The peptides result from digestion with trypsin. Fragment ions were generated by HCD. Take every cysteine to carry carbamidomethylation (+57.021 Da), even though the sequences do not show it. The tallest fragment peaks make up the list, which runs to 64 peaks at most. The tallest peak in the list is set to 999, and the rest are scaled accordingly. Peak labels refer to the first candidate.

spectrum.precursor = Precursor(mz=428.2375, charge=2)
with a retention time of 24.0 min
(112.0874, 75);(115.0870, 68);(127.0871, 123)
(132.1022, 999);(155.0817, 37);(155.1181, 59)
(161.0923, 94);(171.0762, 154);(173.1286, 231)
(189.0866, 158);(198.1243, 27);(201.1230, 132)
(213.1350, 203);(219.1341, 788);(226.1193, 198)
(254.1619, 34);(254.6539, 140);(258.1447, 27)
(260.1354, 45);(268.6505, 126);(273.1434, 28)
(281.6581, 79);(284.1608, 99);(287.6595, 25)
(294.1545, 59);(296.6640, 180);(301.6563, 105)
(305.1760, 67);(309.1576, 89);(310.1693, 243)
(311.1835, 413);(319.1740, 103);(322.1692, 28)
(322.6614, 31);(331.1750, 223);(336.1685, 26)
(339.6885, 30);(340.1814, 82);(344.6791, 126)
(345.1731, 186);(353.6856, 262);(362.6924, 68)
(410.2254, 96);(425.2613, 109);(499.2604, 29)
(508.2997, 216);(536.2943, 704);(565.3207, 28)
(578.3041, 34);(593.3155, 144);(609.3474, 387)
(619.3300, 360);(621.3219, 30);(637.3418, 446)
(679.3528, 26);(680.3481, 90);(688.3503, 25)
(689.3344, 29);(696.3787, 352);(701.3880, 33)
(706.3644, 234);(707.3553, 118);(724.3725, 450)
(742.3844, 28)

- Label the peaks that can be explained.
  - 132.1022: y1
- 219.1341: y2
- 701.3880: y6
- 155.0817: b2
- 311.1835: b3
- 536.2943: b5
- 268.6505: b5^2
- 637.3418: b6
- 319.1740: b6^2
- 724.3725: b7
- 362.6924: b7^2
- 201.1230: y2-18
- 294.1545: b3-17
- 260.1354: b5-17^2
- 619.3300: b6-18
- 310.1693: b6-18^2
- 706.3644: b7-18
- 707.3553: b7-17
- 353.6856: b7-18^2
- 127.0871: a2
- 508.2997: a5
- 609.3474: a6
- 696.3787: a7
- 161.0923: TS-28 internal
- 171.0762: TS-18 internal
- 189.0866: TS internal
- 198.1243: PQ-28 internal
- 226.1193: PQ internal
- 254.1619: PR internal
- 112.0874: R-17 immonium

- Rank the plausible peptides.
  GPRPQTSL
How sure: fairly high
Alternative assignments: none

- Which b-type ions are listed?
  b2, b3, b5, b6 and b7.

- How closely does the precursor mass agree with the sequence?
  Calculation gives m/z 428.2378, hence an error of -0.7 ppm.